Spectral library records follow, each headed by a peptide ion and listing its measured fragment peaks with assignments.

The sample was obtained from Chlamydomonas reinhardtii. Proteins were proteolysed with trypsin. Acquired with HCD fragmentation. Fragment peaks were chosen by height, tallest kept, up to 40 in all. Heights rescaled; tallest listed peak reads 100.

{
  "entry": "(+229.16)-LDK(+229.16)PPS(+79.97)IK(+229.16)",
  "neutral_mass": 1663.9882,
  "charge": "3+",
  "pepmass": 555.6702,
  "masses": [110.071, 136.075, 169.133, 175.118, 175.156, 188.159, 197.127, 225.123, 230.169, 248.180, 343.253, 376.274, 388.238, 394.274, 408.272, 416.233, 456.797, 458.280, 465.311, 475.307, 489.357, 499.840, 522.676, 523.009, 529.013, 539.835, 558.380, 564.378, 586.373, 627.330, 655.432, 669.429, 704.947, 705.448, 713.954, 714.955, 715.458, 752.484, 770.495, 1252.766],
  "heights": [7, 5, 7, 9, 5, 7, 15, 9, 84, 6, 8, 20, 6, 6, 16, 16, 10, 40, 18, 5, 8, 14, 6, 100, 40, 6, 18, 5, 9, 7, 8, 9, 14, 38, 7, 7, 9, 23, 6, 6],
  "ann": ["", "", "", "", "", "", "", "", "whole tag", "", "b_1", "y_1", "", "", "b_3 2+", "", "b_4 2+", "b_2", "", "", "y_2", "", "", "p-H3PO4 3+", "", "b_6-H3PO4 2+", "y_3-H3PO4", "", "", "", "y_4-H3PO4", "", "", "", "", "", "", "y_5-H3PO4", "", ""]
}
P(correct): 0.99

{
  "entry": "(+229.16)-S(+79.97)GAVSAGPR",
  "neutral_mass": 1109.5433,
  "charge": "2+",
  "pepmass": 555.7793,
  "masses": [112.087, 115.086, 140.081, 158.092, 173.149, 175.118, 175.156, 176.159, 188.159, 215.113, 230.169, 248.180, 255.144, 272.170, 299.190, 312.165, 487.260, 497.783, 506.788, 515.794, 525.225, 544.327, 586.332, 613.348, 631.359, 684.385, 693.315, 702.395, 714.386, 741.406, 759.416, 783.408, 801.418, 837.419, 840.430, 854.444, 855.444, 858.451, 872.455, 873.455],
  "heights": [4, 3, 3, 5, 3, 11, 6, 8, 4, 3, 20, 6, 13, 7, 6, 12, 5, 5, 47, 100, 3, 3, 3, 4, 3, 4, 3, 3, 8, 8, 6, 8, 3, 10, 4, 6, 15, 5, 4, 9],
  "ann": ["Imm-R-NH3", "", "", "y_1-NH3", "", "y_1", "", "", "", "", "whole tag", "", "y_2-NH3", "y_2", "", "y_3-NH3", "y_5", "", "p-H3PO4 2+", "", "b_3", "", "y_6", "b_5-H3PO4", "", "b_6-H3PO4", "b_5-H2O", "", "y_8", "b_7-H3PO4", "", "", "", "", "", "", "", "", "", ""]
}
P(correct): 0.99

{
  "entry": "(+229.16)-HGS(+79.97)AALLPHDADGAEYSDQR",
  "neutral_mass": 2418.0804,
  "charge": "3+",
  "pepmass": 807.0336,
  "masses": [110.071, 112.086, 141.101, 166.060, 175.118, 207.123, 230.169, 235.118, 248.179, 253.092, 282.656, 303.176, 318.175, 331.645, 350.143, 367.163, 367.227, 493.268, 564.308, 635.343, 638.285, 668.295, 682.273, 730.802, 733.317, 748.425, 766.437, 782.657, 833.515, 846.401, 861.511, 879.522, 895.429, 925.395, 1040.422, 1101.569, 1111.462, 1226.484, 1363.541, 1460.600],
  "heights": [58, 12, 11, 13, 32, 20, 41, 39, 56, 13, 20, 100, 14, 11, 20, 17, 14, 18, 11, 36, 12, 11, 19, 10, 21, 50, 11, 14, 17, 21, 45, 12, 12, 54, 16, 13, 28, 40, 16, 22],
  "ann": ["Imm-H", "Imm-R-NH3", "", "", "y_1", "int. PH-CO", "whole tag", "int. PH", "", "int. HD", "b_4-H3PO4 2+", "y_2", "b_5-H3PO4 2+", "b_4 2+", "int. PHD", "b_5 2+", "b_1", "b_3-H3PO4", "b_4-H3PO4", "b_5-H3PO4", "", "y_5", "y_12 2+", "y_13 2+", "b_5", "b_6-H3PO4", "", "", "", "b_6", "b_7-H3PO4", "", "", "y_8", "y_9", "", "y_10", "y_11", "y_12", "y_13"]
}
P(correct): 0.99

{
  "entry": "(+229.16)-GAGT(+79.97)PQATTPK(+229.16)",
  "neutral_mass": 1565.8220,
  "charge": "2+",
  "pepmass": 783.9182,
  "masses": [110.071, 175.118, 230.169, 248.179, 287.191, 301.206, 330.232, 358.227, 376.275, 415.249, 427.247, 429.263, 433.259, 441.697, 473.326, 488.301, 498.285, 498.322, 516.296, 574.374, 675.420, 712.913, 721.916, 723.393, 725.919, 734.868, 734.926, 743.932, 746.458, 811.355, 895.479, 912.467, 955.115, 955.234, 971.568, 1078.568, 1122.557, 1311.719, 1312.722, 1330.724],
  "heights": [4, 8, 38, 9, 10, 4, 4, 10, 13, 7, 3, 3, 3, 4, 76, 3, 100, 4, 17, 14, 8, 3, 4, 3, 16, 5, 79, 54, 12, 4, 7, 4, 4, 3, 42, 10, 9, 4, 13, 3],
  "ann": ["", "", "whole tag", "", "b_1", "", "a_2", "b_2", "y_1", "b_3", "", "", "", "", "y_2", "", "b_4-H3PO4", "", "", "y_3", "y_4", "", "", "b_6-H3PO4", "", "", "p-H3PO4 2+", "", "y_5", "", "b_8-H3PO4", "", "", "", "y_7", "", "", "", "", ""]
}
P(correct): 0.99